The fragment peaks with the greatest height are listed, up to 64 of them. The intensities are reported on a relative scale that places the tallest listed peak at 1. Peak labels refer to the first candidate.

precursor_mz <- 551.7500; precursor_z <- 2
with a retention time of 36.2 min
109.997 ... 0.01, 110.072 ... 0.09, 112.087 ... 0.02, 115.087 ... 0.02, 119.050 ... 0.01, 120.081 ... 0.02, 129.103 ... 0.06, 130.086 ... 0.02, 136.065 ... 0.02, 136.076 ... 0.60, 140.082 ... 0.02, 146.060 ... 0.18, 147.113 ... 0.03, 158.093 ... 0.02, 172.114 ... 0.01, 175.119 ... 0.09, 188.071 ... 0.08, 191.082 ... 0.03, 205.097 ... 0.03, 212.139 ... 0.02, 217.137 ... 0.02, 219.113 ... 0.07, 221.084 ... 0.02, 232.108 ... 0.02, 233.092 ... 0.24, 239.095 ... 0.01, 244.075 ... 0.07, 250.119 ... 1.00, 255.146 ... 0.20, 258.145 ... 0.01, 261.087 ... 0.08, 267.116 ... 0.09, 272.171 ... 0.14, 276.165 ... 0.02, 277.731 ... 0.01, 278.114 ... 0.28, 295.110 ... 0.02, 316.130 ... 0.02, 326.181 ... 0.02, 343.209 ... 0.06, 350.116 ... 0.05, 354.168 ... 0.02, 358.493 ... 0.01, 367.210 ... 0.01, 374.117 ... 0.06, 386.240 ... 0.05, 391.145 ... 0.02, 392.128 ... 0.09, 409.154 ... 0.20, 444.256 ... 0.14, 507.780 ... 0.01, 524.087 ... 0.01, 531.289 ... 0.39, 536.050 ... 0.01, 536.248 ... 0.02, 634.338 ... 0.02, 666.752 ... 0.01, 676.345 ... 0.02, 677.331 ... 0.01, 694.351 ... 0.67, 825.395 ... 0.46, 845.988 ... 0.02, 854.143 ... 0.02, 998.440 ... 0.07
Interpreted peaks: a2 at 250.119; y6 at 694.351; Y immonium at 136.076; y7 at 825.395; y5 at 531.289; b2 at 278.114; y2-NH3 at 255.146; b3 at 409.154; y2 at 272.171; y4 at 444.256; int(YM-CO) at 267.116; b3-NH3 at 392.128; y1 at 175.119; b2-NH3 at 261.087; y3 at 343.209; b3-H2O at 391.145; y1-NH3 at 158.093; int(YM) at 295.110; y6-H2O at 676.345; R-NH3 immonium at 112.087; y3-NH3 at 326.181; y6-NH3 at 677.331
Proposed peptides:
1. NYMYSTAPR, probability 90%
Modifications: none
Molecular formula: C48H71N13O15S
Theoretical neutral mass: 1101.4913 Da
Explained intensity: 75%
Observed mass: 1101.485 Da

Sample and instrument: Species: Homo sapiens. The method of fragmentation was HCD.